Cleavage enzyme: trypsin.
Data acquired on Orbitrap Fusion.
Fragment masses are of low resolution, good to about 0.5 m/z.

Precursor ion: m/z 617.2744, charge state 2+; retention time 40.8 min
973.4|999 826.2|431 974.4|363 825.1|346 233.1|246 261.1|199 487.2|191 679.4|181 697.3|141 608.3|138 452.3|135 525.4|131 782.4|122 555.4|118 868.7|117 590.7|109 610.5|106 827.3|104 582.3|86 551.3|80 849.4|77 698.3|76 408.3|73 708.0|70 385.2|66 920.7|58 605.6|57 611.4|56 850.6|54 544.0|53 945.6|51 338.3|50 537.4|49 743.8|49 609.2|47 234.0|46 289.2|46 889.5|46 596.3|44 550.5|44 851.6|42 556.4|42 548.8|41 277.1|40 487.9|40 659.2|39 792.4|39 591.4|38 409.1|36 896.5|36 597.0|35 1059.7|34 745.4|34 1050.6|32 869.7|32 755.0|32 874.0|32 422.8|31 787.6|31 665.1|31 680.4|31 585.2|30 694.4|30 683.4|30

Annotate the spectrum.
{"a2": 233.1, "b2": 261.1, "y2": 338.3, "b3": 408.3, "y7 2+": 487.2, "b4": 537.4, "y4": 582.3, "precursor-H2O 2+": 608.3, "y5-H2O": 679.4, "y5": 697.3, "y5 iso1": 698.3, "y6": 826.2, "y6 iso1": 827.3, "b7": 896.5, "y7": 973.4, "y7 iso1": 974.4}

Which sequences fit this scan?
#1 FLFEDDEYR	99%

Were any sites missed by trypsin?
It has none.